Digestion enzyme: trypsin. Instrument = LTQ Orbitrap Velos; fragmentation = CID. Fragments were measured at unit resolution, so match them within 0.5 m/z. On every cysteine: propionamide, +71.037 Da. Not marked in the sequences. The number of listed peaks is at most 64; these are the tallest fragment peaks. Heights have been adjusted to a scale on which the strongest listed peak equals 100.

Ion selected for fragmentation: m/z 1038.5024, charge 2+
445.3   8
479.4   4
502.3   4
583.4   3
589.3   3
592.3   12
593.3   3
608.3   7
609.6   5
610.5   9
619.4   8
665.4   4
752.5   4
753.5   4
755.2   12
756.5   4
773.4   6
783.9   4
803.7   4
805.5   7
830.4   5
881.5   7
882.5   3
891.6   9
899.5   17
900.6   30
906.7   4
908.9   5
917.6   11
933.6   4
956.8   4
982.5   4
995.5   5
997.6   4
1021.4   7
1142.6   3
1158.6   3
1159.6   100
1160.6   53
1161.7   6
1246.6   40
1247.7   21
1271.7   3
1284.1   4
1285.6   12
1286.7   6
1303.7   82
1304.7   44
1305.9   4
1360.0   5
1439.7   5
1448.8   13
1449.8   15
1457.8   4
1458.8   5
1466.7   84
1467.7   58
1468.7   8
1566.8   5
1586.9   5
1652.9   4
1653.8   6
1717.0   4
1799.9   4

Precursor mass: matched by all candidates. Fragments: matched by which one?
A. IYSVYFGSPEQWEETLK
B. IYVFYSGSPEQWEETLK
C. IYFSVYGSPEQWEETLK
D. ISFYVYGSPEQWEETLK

C, namely IYFSVYGSPEQWEETLK. Matched b and y ions by option: 14 for A, 14 for B, 17 for C and 14 for D.

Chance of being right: 99%
Interpreted peaks: 619.4 (y5), 805.5 (y6), 933.6 (y7), 1159.6 (y9), 1246.6 (y10), 1303.7 (y11), 1466.7 (y12), 1652.9 (y14), 900.6 (y15++), 610.5 (b5), 773.4 (b6), 830.4 (b7), 917.6 (b8), 1271.7 (b11), 1457.8 (b12), 1586.9 (b13), 1142.6 (y9-NH3), 1285.6 (y11-H2O), 1448.8 (y12-H2O), 1449.8 (y12-NH3), 891.6 (y15-H2O++), 592.3 (b5-H2O), 899.5 (b8-H2O), 1439.7 (b12-H2O), 1160.6 (y9 isotope), 1247.7 (y10 isotope), 1304.7 (y11 isotope), 1467.7 (y12 isotope)